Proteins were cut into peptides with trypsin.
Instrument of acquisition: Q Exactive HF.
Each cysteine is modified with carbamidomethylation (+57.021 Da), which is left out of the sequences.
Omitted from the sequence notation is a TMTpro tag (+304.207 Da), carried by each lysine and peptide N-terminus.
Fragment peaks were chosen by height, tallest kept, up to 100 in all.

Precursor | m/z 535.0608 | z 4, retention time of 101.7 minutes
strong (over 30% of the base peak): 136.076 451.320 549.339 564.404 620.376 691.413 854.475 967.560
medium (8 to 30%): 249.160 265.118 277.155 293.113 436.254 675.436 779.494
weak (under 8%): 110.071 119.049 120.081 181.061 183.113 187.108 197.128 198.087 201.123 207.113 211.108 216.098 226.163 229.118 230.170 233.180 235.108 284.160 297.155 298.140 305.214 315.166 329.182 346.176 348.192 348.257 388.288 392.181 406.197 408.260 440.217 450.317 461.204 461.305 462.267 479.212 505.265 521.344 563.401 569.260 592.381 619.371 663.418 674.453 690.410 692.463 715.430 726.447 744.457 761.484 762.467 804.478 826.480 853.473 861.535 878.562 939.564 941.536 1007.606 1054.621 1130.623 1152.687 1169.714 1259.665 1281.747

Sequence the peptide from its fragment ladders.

Precursor: m/z 535.0608; charge: 4+; neutral mass: 2136.214 Da.

y ladder (C-terminus first), start = water + proton (19.018):
y1 451.320: +432.302 = K(+304.21)
y2 564.404: +113.084 = L/I
y3 692.463: +128.059 = Q
y4 779.494: +87.031 = S
y5 878.562: +99.068 = V
y6 1007.606: +129.044 = E
Delta mass, final y ion to intact peptide (MH+): 1129.62 = residues left unassigned

The b series is read from the N-terminus and starts from a proton (1.007):
b1 436.254: +435.247 = M with the terminal +304.21
b2 549.339: +113.085 = L/I
b3 620.376: +71.037 = A
b4 691.413: +71.037 = A
b5 854.475: +163.062 = Y
b6 967.560: +113.085 = L/I
b7 1130.623: +163.063 = Y
b8 1259.665: +129.042 = E

MLAAYLYEVSQLK is the matched peptide, and its calculated mass is 2136.215 Da. The steps do not tell L from I, so the letters chosen there are not shown by the ladders.

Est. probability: 0.99
Peaks accounted for: immonium Y = 136.076, int. VS = 187.108, int. SQ-H2O = 198.087, int. EV-CO = 201.123, int. AY-CO = 207.113, int. EV-H2O = 211.108, int. SQ = 216.098, y1 2+ = 226.163, int. EV = 229.118, int. AY = 235.108, int. YL-CO = 249.160, int. YE-CO = 265.118, int. YL = 277.155, int. YE = 293.113, int. VSQ-H2O = 297.155, whole tag = 305.214, int. VSQ = 315.166, int. SQL = 329.182, int. AYL = 348.192, int. YEV = 392.181, int. LYE = 406.197, a1 = 408.260, b1 = 436.254, int. YLY = 440.217, y1 = 451.320, int. YEVS = 479.212, int. LYEV = 505.265, a2 = 521.344, b2 = 549.339, y2 = 564.404, int. YLYE = 569.260, a3 = 592.381, b3 = 620.376, a4 = 663.418, y3-H2O = 674.453, y3-NH3 = 675.436, b4 = 691.413, y3 = 692.463, y4-H2O = 761.484, y4-NH3 = 762.467, y4 = 779.494, a5 = 826.480, b5 = 854.475, y5-NH3 = 861.535, y5 = 878.562, a6 = 939.564, b6 = 967.560, y6 = 1007.606, b7 = 1130.623, b8 = 1259.665